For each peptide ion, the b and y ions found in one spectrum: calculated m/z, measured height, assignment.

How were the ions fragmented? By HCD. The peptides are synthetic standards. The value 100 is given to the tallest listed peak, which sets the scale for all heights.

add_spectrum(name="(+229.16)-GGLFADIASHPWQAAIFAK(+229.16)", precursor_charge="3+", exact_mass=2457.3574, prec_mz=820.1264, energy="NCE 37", m_z=np.array([287.192, 344.213, 376.276, 447.313, 457.297, 594.381, 599.825, 604.366, 630.869, 648.351, 675.403, 699.398, 707.465, 741.391, 778.502, 790.430, 805.420, 834.975, 840.938, 849.540, 876.457, 903.514, 932.999, 974.551, 977.598, 1006.533, 1061.583, 1163.677, 1198.642, 1260.730, 1484.821]), relInt=np.array([3, 3, 33, 32, 13, 72, 14, 15, 4, 4, 13, 2, 38, 10, 41, 100, 19, 3, 17, 49, 13, 29, 5, 44, 28, 3, 64, 14, 19, 41, 2]), annotation=["b1", "b2", "y1", "y2", "b3", "y3", "b10²⁺", "b4", "y9²⁺", "b11²⁺", "b5", "y10²⁺", "y4", "b12²⁺", "y5", "b6", "b13²⁺", "y13²⁺", "b14²⁺", "y6", "b15²⁺", "b7", "b16²⁺", "b8", "y7", "b17²⁺", "b9", "y8", "b10", "y9", "y11"])

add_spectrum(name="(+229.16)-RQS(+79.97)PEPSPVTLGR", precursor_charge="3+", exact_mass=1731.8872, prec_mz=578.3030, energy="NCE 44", m_z=np.array([175.119, 193.639, 232.140, 257.669, 321.700, 341.168, 345.224, 386.271, 446.272, 454.215, 514.330, 545.341, 642.393, 729.425, 826.478, 1052.573]), relInt=np.array([100, 51, 15, 29, 11, 5, 10, 40, 38, 12, 3, 20, 58, 19, 68, 13]), annotation=["y1", "b1²⁺", "y2", "b2²⁺", "y6²⁺", "b3²⁺", "y3", "b1", "y4", "b5²⁺", "b2", "y5", "y6", "y7", "y8", "y10"])

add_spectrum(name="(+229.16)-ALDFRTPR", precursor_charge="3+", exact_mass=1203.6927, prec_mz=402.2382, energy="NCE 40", m_z=np.array([136.589, 175.119, 272.172, 301.207, 338.698, 373.219, 396.212, 414.291, 416.748, 452.754, 529.318, 676.389]), relInt=np.array([1, 48, 35, 68, 100, 29, 1, 33, 5, 1, 78, 3]), annotation=["y2²⁺", "y1", "y2", "b1", "y5²⁺", "y3", "y6²⁺", "b2", "b5²⁺", "y7²⁺", "b3", "y5"])

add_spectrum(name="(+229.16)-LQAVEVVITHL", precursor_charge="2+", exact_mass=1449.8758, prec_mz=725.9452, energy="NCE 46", m_z=np.array([269.161, 343.254, 370.208, 471.313, 542.350, 641.418, 770.461, 869.529, 968.598]), relInt=np.array([30, 21, 5, 35, 52, 39, 100, 35, 10]), annotation=["y2", "b1", "y3", "b2", "b3", "b4", "b5", "b6", "b7"])

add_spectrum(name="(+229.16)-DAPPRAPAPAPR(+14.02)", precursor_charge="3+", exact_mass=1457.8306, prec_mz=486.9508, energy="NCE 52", m_z=np.array([179.116, 189.135, 227.642, 286.187, 345.197, 357.224, 383.724, 416.234, 419.243, 454.277, 467.769, 473.783, 503.288, 513.287, 522.309, 525.314, 557.828, 610.340, 622.367, 693.404]), relInt=np.array([1, 28, 2, 11, 71, 4, 11, 100, 4, 18, 2, 1, 5, 14, 1, 6, 2, 2, 15, 6]), annotation=["y3²⁺", "y1", "y4²⁺", "y2", "b1", "y3", "b5²⁺", "b2", "b6²⁺", "y4", "b7²⁺", "y9²⁺", "b8²⁺", "b3", "y10²⁺", "y5", "y11²⁺", "b4", "y6", "y7"])

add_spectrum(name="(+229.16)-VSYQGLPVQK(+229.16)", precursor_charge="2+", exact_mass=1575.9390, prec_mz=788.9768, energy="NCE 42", m_z=np.array([329.239, 376.276, 416.271, 504.334, 579.334, 603.403, 700.456, 707.393, 764.414, 813.540, 870.561, 877.498, 1248.715]), relInt=np.array([55, 94, 47, 44, 25, 13, 100, 37, 76, 11, 19, 27, 10]), annotation=["b1", "y1", "b2", "y2", "b3", "y3", "y4", "b4", "b5", "y5", "y6", "b6", "y9"])

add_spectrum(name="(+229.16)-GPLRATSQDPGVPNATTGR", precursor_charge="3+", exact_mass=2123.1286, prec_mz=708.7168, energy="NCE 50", m_z=np.array([175.119, 232.140, 253.140, 287.192, 327.218, 333.188, 384.244, 413.261, 434.236, 456.777, 497.328, 505.273, 520.806, 578.320, 619.316, 626.846, 653.430, 655.357, 716.369, 815.437, 872.458, 912.546, 969.511, 1040.605, 1155.632, 1309.706]), relInt=np.array([67, 22, 1, 66, 16, 22, 16, 2, 18, 5, 54, 28, 14, 100, 35, 10, 5, 30, 78, 6, 10, 10, 73, 7, 44, 6]), annotation=["y1", "y2", "y5²⁺", "b1", "b4²⁺", "y3", "b2", "b6²⁺", "y4", "b7²⁺", "b3", "y5", "b8²⁺", "b9²⁺", "y6", "b10²⁺", "b4", "b11²⁺", "y7", "y8", "y9", "b7", "y10", "b8", "b9", "b11"])

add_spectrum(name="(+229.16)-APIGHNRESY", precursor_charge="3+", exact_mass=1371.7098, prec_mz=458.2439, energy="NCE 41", m_z=np.array([182.081, 269.113, 301.207, 353.216, 398.260, 403.183, 488.288, 511.344, 554.257, 568.366, 668.300, 805.359, 862.380, 975.464]), relInt=np.array([8, 1, 100, 2, 13, 4, 1, 10, 4, 19, 23, 7, 15, 2]), annotation=["y1", "y2", "b1", "b5²⁺", "b2", "y6²⁺", "b7²⁺", "b3", "y4", "b4", "y5", "y6", "y7", "y8"])